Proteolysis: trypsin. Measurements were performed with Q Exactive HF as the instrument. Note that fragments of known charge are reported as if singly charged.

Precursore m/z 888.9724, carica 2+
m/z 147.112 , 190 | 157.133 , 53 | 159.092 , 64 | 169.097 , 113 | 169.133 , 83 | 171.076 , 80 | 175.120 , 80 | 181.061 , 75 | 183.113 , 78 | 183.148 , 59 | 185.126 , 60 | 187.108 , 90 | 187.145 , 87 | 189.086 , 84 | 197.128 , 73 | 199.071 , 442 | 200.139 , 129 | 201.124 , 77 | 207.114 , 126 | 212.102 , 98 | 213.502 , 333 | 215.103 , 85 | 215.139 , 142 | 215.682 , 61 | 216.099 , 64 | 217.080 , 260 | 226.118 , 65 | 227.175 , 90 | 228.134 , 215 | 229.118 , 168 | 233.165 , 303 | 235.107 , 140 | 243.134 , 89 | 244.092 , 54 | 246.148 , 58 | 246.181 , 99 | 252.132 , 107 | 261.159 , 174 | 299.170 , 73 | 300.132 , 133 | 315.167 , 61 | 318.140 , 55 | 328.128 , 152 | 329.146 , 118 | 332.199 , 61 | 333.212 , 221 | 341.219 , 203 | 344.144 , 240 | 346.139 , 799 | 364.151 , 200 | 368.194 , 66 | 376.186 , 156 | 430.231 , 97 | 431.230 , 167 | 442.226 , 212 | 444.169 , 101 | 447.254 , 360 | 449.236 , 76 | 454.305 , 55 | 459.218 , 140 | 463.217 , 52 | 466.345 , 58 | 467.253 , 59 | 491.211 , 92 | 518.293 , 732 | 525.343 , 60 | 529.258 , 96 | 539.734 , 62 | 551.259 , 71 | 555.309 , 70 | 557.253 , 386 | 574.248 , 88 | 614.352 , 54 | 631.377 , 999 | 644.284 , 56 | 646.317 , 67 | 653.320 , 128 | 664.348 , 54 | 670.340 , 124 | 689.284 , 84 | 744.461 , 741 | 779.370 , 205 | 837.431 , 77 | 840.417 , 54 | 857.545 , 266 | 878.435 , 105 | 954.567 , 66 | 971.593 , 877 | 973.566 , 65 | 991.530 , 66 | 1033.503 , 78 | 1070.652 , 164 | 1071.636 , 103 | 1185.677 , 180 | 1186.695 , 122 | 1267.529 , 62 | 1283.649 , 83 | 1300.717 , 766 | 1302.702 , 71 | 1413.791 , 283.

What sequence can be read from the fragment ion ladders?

From precursor m/z 888.9724 and charge 2+, the neutral mass comes to 1775.930 Da.

The y series is read from the C-terminus and starts from water plus a proton (19.018):
y1 147.112: +128.094 = K
y2 246.181: +99.069 = V
y3 333.212: +87.031 = S
y4 447.254: +114.042 = N
y5 518.293: +71.039 = A
y6 631.377: +113.084 = L/I
y7 744.461: +113.084 = L/I
y8 857.545: +113.084 = L/I
y9 971.593: +114.048 = N
y10 1070.652: +99.059 = V
y11 1185.677: +115.025 = D
y12 1300.717: +115.040 = D
y13 1413.791: +113.074 = L/I
Whole peptide (MH+) minus the last y ion: 363.15 = a stretch that the mass alone does not identify

The b series is read from the N-terminus and starts from a proton (1.007):
b2 217.080: +216.073 = a gap (could be D + T, or E + S, in either order)
b3 364.151: +147.071 = F

What the steps support is {216.073}FLDDVNLLLANSVK; they leave the rest open. Each L may be isoleucine.

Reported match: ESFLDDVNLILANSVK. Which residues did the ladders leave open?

- ES: calculated 216.075, observed 216.073
Peptide mass: 1775.931 Da (calculated).

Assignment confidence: 99%
Peak labels: y6 at 631.377 | y9 at 971.593 | b3-H2O at 346.139 | y12 at 1300.717 | y7 at 744.461 | y5 at 518.293 | b2-H2O at 199.071 | y4 at 447.254 | int. FL-CO at 233.165 | y13 at 1413.791 | y8 at 857.545 | b2 at 217.080 | int. LDD at 344.144 | y3 at 333.212 | int. NL at 228.134 | int. DVNL at 442.226 | int. NLI at 341.219 | b3 at 364.151 | y1 at 147.112 | y11 at 1185.677 | int. FL at 261.159 | int. LD at 229.118 | y10 at 1070.652 | int. FLD at 376.186 | int. SF at 235.107 | b4-H2O at 459.218 | int. NL-CO at 200.139 | int. SF-CO at 207.114 | int. DVN at 329.146 | int. SV-H2O at 169.097 | int. DDVN at 444.169 | y2 at 246.181 | y4-NH3 at 430.231 | int. FLDD at 491.211 | int. LI at 227.175 | int. SV at 187.108 | b5-H2O at 574.248 | int. DV at 215.103 | a2 at 189.086 | b6-H2O at 689.284 | int. LD-CO at 201.124 | int. LAN at 299.170 | y9-NH3 at 954.567 | int. NLIL at 454.305 | y6-NH3 at 614.352 | int. SFLD at 463.217